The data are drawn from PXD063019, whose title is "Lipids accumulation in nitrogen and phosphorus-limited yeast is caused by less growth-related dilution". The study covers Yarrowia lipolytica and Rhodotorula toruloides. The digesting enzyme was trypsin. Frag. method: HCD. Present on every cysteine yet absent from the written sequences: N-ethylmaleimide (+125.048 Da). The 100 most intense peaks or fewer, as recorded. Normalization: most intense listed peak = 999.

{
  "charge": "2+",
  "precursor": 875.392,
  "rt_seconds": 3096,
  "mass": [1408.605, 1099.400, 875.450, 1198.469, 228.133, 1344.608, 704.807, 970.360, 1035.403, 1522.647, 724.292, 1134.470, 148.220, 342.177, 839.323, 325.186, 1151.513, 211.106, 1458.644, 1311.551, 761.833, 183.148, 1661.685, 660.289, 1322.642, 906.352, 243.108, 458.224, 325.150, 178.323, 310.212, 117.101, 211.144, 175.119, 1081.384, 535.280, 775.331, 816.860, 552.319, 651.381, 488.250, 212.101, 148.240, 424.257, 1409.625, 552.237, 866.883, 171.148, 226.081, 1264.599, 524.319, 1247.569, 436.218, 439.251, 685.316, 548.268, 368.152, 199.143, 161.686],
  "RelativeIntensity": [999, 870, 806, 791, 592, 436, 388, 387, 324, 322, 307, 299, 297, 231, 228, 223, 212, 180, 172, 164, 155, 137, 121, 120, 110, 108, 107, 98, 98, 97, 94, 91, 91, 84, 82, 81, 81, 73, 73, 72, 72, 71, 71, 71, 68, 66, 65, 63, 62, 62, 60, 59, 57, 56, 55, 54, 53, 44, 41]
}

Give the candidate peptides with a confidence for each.
VQNPIVEMDGDEM[Oxidation]TR, confident

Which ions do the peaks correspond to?
175.119: y1; 183.148: int(PI-CO); 211.106: b2-NH3; 211.144: int(PI); 212.101: int(NP); 228.133: b2; 243.108: int(QN); 310.212: int(PIV); 325.150: b3-NH3; 325.186: int(NPI); 342.177: b3; 424.257: int(NPIV); 439.251: int(PIVE); 651.381: b6; 660.289: y6-CH4SO; 704.807: y12²⁺; 724.292: y6; 761.833: y13²⁺; 839.323: y7; 866.883: p-NH3²⁺; 970.360: y8; 1035.403: y9-CH4SO; 1081.384: y9-H2O; 1099.400: y9; 1134.470: y10-CH4SO; 1198.469: y10; 1311.551: y11; 1344.608: y12-CH4SO; 1408.605: y12; 1458.644: y13-CH4SO; 1522.647: y13